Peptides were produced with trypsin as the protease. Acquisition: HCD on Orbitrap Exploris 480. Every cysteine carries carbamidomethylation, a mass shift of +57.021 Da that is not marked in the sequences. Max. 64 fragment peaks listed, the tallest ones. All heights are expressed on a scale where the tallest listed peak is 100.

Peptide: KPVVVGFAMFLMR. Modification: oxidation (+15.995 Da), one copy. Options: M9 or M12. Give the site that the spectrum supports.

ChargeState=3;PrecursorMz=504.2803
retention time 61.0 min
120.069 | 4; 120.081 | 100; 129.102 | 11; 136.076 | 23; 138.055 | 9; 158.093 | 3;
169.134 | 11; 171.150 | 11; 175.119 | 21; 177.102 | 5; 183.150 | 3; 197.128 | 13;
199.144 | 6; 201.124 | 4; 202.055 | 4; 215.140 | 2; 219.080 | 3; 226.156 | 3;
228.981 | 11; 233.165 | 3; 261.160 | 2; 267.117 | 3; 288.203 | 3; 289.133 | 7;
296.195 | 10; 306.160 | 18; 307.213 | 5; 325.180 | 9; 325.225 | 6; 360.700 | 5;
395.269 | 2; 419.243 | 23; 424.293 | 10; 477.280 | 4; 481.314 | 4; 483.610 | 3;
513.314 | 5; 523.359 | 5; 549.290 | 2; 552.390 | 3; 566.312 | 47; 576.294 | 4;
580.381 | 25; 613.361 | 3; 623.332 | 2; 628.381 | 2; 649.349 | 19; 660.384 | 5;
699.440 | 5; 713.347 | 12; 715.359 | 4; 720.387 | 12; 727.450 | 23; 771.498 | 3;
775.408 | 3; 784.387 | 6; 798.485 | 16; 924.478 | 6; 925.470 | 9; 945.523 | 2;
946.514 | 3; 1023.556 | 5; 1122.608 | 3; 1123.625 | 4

Assigned site M9: KPVVVGFAM[+15.9949]FLMR. A fit to y2 at 306.160, y3 at 419.243 and y4 at 566.312 is obtained with M9 and not with M12.

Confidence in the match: 99%
Annotated peaks:
imm. F: 120.081
y1-NH3: 158.093
int PV-CO: 169.134
int VV-CO: 171.150
y1: 175.119
int PV: 197.128
int VV: 199.144
int AM[+15.9949]: 219.080
b2: 226.156
int FL-CO: 233.165
int FL: 261.160
y2-NH3: 289.133
int PVV: 296.195
y2: 306.160
b3-H2O: 307.213
b3: 325.225
y3: 419.243
b4: 424.293
b5: 523.359
y4-NH3: 549.290
a6: 552.390
y4: 566.312
b6: 580.381
y5-CH4SO: 649.349
y5: 713.347
y6-CH4SO: 720.387
b7: 727.450
y6: 784.387
b8: 798.485
y8-CH4SO: 924.478
b9: 945.523
y10-CH4SO: 1122.608